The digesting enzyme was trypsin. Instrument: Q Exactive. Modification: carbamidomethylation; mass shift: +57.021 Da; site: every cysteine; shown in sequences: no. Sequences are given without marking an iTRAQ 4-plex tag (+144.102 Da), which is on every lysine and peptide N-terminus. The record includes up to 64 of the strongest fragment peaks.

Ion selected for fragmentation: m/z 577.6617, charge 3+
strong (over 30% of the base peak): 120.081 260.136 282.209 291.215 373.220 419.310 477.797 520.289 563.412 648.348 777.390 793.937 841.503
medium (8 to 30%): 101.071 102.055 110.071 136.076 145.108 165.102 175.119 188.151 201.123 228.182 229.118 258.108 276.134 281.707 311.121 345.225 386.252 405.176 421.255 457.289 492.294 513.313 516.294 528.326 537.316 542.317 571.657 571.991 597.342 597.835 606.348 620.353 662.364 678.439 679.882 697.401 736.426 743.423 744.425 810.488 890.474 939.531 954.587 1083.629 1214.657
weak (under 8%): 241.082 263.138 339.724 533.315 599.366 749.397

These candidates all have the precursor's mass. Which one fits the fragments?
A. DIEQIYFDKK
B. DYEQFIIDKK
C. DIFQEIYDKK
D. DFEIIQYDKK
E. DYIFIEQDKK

C = DIFQEIYDKK. The counts of b and y ions that match are 9 for A, 7 for B, 20 for C, 10 for D and 7 for E.

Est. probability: 99%
Explained peaks: 101.071 [imm(Q)], 102.055 [imm(E)], 120.081 [imm(F)], 136.076 [imm(Y)], 145.108 [intact tag], 258.108 [internal-QE], 260.136 [b1], 276.134 [internal-FQ], 282.209 [y2++], 291.215 [y1], 339.724 [y3++], 345.225 [a2], 373.220 [b2], 405.176 [internal-FQE], 421.255 [y4++], 477.797 [y5++], 492.294 [a3], 520.289 [b3], 533.315 [y6-H2O++], 542.317 [y6++], 563.412 [y2], 571.657 [precursor-H2O+++], 571.991 [precursor-NH3+++], 597.342 [y7-H2O++], 597.835 [y7-NH3++], 606.348 [y7++], 620.353 [a4], 648.348 [b4], 678.439 [y3], 679.882 [y8++], 736.426 [y9++], 749.397 [a5], 777.390 [b5], 841.503 [y4], 890.474 [b6], 954.587 [y5], 1083.629 [y6]